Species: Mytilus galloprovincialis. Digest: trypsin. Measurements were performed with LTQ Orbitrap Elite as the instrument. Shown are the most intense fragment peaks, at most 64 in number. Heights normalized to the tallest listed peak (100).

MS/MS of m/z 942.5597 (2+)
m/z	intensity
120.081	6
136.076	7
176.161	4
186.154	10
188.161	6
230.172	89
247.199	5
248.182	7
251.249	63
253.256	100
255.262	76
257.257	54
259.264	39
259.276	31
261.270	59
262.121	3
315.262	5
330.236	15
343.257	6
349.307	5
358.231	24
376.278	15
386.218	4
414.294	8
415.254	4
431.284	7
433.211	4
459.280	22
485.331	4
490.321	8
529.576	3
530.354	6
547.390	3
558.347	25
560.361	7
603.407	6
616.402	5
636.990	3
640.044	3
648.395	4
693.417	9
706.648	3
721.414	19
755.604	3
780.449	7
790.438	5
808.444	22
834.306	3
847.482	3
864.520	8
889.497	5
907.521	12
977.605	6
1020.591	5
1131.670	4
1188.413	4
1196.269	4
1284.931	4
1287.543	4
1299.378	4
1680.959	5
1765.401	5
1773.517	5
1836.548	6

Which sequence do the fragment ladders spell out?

Charge 2+ and m/z 942.5597 put the neutral mass of the precursor at 1883.105 Da.

From a start of water plus a proton (19.018), the y ions read from the C-terminal end:
y1 376.278: +357.260 = K(+229.16)
y2 490.321: +114.043 = N
y3 603.407: +113.086 = L/I
y5 864.520: +261.113 = possibly F + N
y6 977.605: +113.085 = L/I
Remainder from the last y ion to MH+: 906.51 = a gap, not read here

Series: b; read from: N-terminus; start: a proton (1.007):
b1 358.231: +357.224 = Q with the terminal +229.16
b2 459.280: +101.049 = T
b3 558.347: +99.067 = V
b4 721.414: +163.067 = Y
b5 808.444: +87.030 = S
b6 907.521: +99.077 = V
b7 1020.591: +113.070 = L/I

Combined: [TMT6plex]-QTVYSVL[261.113 Da]LNK[TMT6plex]. These steps give only the mass of each gap. Leu and Ile weigh the same, so both are written L.

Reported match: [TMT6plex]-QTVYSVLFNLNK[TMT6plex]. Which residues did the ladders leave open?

261.113 Da is FN, whose residues add up to 261.111.
Whole peptide: calculated 1883.092 Da, measured 1883.105.

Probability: 99%
Ions assigned:
y1	376.278
y2	490.321
y3	603.407
y5	864.520
y6	977.605
b1	358.231
b2	459.280
b3	558.347
b4	721.414
b5	808.444
b6	907.521
b7	1020.591
b5-H2O	790.438
b6-H2O	889.497
a1	330.236
a2	431.284
a3	530.354
a4	693.417
a5	780.449
immonium F	120.081
immonium Y	136.076
cleaved tag	230.172